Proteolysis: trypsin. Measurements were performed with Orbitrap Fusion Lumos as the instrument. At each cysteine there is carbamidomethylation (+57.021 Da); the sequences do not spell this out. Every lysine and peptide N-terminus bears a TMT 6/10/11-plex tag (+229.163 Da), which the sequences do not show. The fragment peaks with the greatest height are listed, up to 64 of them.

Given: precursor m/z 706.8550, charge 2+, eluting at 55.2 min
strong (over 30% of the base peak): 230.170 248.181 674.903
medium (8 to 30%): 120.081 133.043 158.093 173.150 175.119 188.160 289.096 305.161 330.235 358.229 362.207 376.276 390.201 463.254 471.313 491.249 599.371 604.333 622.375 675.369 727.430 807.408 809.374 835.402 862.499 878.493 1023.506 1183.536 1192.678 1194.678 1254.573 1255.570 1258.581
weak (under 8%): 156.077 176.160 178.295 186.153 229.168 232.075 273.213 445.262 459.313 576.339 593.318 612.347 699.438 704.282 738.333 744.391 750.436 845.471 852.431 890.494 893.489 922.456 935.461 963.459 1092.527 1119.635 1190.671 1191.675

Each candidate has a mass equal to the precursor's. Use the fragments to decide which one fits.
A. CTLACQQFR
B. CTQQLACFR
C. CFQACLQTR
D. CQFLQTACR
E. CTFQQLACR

CTLACQQFR, listed as A. Matches among the b and y ions: 11 for A, 5 for B, 3 for C, 3 for D and 5 for E.

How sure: 0.99
What each peak is:
ion	m/z
y1	175.119
y5	738.333
y6	809.374
y7	922.456
y8	1023.506
b1	390.201
b2	491.249
b3	604.333
b4	675.369
b5	835.402
b6	963.459
y1-NH3	158.093
y2-NH3	305.161
a1	362.207
a2	463.254
a3	576.339
a5	807.408
a6	935.461
imm F	120.081
imm C(cam)	133.043
tag ion	230.170